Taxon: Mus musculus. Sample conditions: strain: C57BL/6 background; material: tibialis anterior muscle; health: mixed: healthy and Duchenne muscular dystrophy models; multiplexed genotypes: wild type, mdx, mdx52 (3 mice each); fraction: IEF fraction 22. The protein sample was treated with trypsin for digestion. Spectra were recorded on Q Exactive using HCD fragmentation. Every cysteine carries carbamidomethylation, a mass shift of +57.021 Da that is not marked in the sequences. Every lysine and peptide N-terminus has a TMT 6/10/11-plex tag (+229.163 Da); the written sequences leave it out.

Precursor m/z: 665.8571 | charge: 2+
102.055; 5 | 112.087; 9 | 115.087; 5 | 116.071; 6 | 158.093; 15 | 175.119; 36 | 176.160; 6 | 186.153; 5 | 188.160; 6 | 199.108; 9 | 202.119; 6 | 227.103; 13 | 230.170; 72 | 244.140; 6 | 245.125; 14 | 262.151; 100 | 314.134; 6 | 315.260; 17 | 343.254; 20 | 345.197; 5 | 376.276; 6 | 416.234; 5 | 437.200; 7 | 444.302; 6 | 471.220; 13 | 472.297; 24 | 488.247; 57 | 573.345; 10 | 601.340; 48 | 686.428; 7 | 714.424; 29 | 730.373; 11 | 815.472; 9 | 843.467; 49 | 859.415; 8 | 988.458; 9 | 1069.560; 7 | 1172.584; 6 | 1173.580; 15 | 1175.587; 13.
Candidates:
1) LEELEPESR, 99%
Modified residues: only the fixed ones; Formula: C54[13C]4H96N13[15N]O21; Share of listed intensity explained: 87%; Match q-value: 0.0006; Protein match: Large ribosomal subunit protein mL54 (Mrpl54, Q9CPW3); Protein positions: 104-112; Protein's organism: Mus musculus
What each peak is:
102.055; 5 "imm(E)" | 112.087; 9 "imm(R-17)" | 115.087; 5 "?" | 116.071; 6 "?" | 158.093; 15 "y1-17" | 175.119; 36 "y1" | 176.160; 6 "?" | 186.153; 5 "?" | 188.160; 6 "?" | 199.108; 9 "internal EP-28" | 202.119; 6 "?" | 227.103; 13 "internal EP" | 230.170; 72 "intact tag" | 244.140; 6 "y2-18" | 245.125; 14 "y2-17" | 262.151; 100 "y2" | 314.134; 6 "internal PES" | 315.260; 17 "a1" | 343.254; 20 "b1" | 345.197; 5 "?" | 376.276; 6 "?" | 416.234; 5 "?" | 437.200; 7 "?" | 444.302; 6 "a2" | 471.220; 13 "y4-17" | 472.297; 24 "b2" | 488.247; 57 "y4" | 573.345; 10 "a3" | 601.340; 48 "b3" | 686.428; 7 "a4" | 714.424; 29 "b4" | 730.373; 11 "y6" | 815.472; 9 "a5" | 843.467; 49 "b5" | 859.415; 8 "y7" | 988.458; 9 "y8" | 1069.560; 7 "b7" | 1172.584; 6 "?" | 1173.580; 15 "?" | 1175.587; 13 "?".